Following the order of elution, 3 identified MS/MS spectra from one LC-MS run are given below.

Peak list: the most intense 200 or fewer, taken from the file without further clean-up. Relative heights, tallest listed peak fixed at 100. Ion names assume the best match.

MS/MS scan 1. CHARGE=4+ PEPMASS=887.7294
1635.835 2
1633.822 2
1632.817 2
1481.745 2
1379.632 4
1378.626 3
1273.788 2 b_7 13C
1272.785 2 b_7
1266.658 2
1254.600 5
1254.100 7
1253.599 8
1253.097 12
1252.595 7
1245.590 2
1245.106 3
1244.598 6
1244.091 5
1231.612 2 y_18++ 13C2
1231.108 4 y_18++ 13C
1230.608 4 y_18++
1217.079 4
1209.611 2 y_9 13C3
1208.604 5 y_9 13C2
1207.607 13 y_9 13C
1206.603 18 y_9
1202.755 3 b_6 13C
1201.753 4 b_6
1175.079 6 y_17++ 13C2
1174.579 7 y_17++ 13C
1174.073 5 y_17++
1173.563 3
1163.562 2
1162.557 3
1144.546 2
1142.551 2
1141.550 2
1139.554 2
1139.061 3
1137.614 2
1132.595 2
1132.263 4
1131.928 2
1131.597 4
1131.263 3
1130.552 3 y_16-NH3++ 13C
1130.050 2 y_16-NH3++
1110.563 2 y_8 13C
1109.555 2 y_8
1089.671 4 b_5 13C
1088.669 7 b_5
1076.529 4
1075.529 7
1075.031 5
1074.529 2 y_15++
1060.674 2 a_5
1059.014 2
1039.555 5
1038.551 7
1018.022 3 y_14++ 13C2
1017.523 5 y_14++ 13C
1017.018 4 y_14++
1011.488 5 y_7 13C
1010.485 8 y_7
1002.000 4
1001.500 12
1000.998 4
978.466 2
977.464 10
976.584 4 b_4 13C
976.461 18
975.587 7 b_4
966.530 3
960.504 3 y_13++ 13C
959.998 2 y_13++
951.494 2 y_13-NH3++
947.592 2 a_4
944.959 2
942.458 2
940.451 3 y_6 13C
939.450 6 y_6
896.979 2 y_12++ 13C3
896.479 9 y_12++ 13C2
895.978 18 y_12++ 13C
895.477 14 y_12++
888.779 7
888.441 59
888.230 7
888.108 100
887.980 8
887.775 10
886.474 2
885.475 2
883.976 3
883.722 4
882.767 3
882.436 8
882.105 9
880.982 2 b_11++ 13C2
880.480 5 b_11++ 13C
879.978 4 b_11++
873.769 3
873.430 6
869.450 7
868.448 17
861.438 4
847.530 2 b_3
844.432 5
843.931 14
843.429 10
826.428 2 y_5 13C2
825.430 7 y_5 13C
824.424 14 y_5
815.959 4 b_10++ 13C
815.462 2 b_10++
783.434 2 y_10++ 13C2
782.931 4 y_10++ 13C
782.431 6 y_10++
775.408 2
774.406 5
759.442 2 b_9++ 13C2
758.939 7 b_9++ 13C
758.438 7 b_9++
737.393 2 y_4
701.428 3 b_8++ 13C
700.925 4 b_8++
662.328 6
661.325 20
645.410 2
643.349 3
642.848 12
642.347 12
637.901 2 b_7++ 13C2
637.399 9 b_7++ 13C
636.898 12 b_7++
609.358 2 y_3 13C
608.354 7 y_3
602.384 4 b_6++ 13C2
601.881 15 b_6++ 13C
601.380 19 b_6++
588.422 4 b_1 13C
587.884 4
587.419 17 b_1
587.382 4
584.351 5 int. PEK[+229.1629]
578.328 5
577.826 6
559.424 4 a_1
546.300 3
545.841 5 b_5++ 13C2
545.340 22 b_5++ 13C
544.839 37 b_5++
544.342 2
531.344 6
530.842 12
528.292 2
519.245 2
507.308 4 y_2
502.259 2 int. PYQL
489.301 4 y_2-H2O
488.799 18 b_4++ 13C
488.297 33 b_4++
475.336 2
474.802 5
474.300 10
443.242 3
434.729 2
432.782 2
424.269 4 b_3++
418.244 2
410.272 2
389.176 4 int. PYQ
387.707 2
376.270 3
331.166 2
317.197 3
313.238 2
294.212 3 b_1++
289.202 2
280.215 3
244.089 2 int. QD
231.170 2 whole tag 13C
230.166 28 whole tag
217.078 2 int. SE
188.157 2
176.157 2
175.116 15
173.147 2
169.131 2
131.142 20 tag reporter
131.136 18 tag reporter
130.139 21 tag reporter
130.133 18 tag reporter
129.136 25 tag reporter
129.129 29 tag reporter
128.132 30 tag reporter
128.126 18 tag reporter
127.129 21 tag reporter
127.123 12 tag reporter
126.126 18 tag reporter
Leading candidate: [+229.1629]-K[+229.1629]PYQLIAQDNEPEK[+229.1629]PVADSETK[+229.1629]M
Conf.: 0.99
Competing matches: none

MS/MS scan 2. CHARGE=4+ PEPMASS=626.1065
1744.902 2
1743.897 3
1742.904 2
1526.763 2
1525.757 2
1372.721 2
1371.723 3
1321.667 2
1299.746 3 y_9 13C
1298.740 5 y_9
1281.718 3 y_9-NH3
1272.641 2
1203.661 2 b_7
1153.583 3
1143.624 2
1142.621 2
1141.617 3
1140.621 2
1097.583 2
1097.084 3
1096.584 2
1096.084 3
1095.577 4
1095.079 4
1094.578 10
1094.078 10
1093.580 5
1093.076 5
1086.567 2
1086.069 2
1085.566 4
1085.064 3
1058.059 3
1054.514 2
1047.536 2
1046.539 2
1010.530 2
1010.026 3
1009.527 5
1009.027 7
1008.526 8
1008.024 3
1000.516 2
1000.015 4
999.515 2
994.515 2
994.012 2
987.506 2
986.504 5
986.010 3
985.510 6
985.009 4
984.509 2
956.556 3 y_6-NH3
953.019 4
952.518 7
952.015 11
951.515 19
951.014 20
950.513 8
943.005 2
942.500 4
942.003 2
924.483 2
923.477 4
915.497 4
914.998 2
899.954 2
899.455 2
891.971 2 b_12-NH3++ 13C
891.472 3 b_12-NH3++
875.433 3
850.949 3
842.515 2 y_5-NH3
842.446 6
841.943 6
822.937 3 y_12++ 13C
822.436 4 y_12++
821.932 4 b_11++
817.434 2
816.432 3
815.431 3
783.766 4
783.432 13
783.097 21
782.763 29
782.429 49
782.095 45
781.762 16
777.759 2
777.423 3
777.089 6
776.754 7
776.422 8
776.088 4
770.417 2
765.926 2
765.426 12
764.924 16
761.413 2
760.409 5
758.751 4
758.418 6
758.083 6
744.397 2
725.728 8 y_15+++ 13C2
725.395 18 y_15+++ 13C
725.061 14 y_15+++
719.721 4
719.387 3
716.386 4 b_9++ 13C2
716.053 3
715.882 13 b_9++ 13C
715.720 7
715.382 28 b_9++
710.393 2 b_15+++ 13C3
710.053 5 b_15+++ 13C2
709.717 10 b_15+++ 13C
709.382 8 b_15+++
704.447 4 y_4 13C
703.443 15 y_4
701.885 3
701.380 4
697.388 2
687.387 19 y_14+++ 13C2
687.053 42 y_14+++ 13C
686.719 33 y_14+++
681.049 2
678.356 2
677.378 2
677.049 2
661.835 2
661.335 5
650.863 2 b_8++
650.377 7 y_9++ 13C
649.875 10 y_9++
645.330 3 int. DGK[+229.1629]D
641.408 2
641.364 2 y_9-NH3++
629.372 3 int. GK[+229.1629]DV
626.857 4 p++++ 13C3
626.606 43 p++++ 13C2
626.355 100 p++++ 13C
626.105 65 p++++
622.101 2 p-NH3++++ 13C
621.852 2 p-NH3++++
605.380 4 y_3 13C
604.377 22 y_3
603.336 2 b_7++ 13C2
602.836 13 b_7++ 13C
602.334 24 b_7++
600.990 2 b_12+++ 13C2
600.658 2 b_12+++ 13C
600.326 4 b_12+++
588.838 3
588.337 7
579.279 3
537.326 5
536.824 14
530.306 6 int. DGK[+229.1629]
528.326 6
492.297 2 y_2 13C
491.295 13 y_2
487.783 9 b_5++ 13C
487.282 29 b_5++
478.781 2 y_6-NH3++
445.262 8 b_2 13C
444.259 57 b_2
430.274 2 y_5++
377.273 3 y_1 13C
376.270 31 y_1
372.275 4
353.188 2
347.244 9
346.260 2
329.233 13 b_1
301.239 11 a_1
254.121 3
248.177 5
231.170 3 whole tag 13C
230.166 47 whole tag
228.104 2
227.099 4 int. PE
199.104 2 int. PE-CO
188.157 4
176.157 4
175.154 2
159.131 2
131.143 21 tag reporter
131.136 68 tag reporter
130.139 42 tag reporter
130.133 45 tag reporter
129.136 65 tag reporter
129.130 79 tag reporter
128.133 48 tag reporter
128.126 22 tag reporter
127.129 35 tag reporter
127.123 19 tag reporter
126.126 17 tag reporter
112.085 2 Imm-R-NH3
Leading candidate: [+229.1629]-VDGK[+229.1629]DVMPEVNRVLDK[+229.1629]
Conf.: 0.99
Competing matches: none

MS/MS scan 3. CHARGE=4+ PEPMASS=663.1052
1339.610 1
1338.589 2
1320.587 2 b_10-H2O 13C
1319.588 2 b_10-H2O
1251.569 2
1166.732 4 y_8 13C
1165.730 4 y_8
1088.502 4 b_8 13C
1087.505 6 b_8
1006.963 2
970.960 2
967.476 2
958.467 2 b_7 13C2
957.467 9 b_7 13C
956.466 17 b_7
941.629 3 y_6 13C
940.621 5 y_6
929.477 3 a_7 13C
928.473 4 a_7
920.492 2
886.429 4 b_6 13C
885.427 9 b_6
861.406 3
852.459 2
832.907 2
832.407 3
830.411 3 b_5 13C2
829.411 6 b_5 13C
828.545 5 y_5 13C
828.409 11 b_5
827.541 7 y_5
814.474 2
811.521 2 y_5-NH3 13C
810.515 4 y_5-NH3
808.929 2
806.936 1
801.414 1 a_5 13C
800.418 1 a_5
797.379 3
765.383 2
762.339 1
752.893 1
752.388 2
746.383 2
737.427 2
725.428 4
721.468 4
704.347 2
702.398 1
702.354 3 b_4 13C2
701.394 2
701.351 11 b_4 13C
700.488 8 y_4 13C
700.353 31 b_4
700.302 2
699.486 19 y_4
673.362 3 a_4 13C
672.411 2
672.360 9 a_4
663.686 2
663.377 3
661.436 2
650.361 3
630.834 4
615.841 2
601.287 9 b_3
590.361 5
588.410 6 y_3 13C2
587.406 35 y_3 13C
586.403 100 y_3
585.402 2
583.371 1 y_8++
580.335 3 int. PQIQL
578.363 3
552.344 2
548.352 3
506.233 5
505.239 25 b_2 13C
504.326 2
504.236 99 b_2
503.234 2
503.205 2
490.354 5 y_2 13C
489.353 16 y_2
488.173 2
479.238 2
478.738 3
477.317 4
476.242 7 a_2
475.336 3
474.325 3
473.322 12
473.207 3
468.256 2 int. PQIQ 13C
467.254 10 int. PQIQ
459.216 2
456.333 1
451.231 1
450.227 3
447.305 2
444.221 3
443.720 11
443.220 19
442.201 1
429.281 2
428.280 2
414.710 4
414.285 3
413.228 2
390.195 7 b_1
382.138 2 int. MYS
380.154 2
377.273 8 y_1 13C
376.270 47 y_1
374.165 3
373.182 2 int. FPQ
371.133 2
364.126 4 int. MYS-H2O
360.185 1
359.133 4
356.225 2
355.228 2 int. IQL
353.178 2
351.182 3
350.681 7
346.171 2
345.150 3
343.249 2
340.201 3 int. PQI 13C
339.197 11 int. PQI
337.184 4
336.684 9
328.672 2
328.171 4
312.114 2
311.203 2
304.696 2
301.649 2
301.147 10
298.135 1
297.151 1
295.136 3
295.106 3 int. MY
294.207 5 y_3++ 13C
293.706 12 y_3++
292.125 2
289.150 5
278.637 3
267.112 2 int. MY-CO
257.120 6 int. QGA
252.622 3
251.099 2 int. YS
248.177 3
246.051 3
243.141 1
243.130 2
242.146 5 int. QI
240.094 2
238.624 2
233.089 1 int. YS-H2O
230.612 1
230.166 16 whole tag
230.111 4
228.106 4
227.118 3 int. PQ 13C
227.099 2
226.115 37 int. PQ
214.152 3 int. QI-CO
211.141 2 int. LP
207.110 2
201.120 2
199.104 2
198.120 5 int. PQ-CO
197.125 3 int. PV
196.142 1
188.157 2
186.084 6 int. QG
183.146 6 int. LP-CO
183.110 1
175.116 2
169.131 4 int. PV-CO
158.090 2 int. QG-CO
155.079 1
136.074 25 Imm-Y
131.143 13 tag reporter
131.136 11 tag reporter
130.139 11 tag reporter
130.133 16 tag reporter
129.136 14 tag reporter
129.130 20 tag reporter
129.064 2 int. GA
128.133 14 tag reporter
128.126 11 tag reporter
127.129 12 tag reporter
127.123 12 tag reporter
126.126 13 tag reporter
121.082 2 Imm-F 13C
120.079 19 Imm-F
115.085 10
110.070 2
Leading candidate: [+229.1629]-C[+57.0215]NPVQGAMYSFPQIQLPLK[+229.1629]
Conf.: 0.99
Competing matches: none

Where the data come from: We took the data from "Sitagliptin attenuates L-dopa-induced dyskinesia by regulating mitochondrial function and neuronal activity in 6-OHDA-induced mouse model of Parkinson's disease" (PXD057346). This one is from Mus musculus. Recorded for this sample: run type: fraction series; material: striatum; mixed conditions: vehicle + L-dopa and sitagliptin + L-dopa; fraction: fraction 05. The digesting enzyme was trypsin. The peptide ions were fragmented by HCD; the mass spectrometer was Orbitrap Exploris 240.